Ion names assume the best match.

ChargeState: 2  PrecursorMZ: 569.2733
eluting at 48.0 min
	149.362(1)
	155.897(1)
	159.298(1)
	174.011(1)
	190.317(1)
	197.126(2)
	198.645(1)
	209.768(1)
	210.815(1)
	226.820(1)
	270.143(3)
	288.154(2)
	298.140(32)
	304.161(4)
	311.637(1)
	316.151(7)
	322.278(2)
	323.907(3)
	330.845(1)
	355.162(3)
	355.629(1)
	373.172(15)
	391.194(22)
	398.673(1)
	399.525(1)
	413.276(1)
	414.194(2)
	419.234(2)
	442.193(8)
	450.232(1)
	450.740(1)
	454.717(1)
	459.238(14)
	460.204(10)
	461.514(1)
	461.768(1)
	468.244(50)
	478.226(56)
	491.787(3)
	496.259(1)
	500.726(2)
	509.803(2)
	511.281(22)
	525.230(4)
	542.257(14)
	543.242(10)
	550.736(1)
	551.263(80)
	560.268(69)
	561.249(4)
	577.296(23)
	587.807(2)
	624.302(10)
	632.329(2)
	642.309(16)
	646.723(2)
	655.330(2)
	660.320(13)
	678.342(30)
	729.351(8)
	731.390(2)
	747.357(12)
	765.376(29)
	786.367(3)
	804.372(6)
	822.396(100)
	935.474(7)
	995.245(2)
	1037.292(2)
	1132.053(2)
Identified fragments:
y2	304.16
y3	391.19
y4	478.23
y5	577.30
y6	678.34
y7	765.38
y8	822.40
y9	935.47
y9++	468.24
b3	316.15
b4	373.17
b5	460.20
b6	561.25
b7	660.32
b8	747.36
y9-H2O++	459.24
b3-H2O	298.14
b4-H2O	355.16
b5-H2O	442.19
b6-H2O	543.24
b7-H2O	642.31
a3	288.15
a7	632.33
precursor-H2O++	560.27
ID: DSIGSTVSSER, probability 99%
Chemical formula: C44H76N14O21 | Calculated monoisotopic mass: 1136.5309 Da | Cleavages seen: 8 of 10 | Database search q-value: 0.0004 | Protein: Max dimerization protein 1 (MXD1, Q05195) | Residues: 144-154 | Protein's organism: Homo sapiens | Neutral mass: 1136.532 Da

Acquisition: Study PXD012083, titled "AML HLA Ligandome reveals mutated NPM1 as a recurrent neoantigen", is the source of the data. Organism(s): Homo sapiens. Sample conditions: material: peripheral blood mononuclear cells; clinical group: acute myeloid leukemia; extract: HLA-bound peptides (immunoprecipitation). The peptides under study were measured in the absence of a protease digestion step. Peptides were fragmented with CID.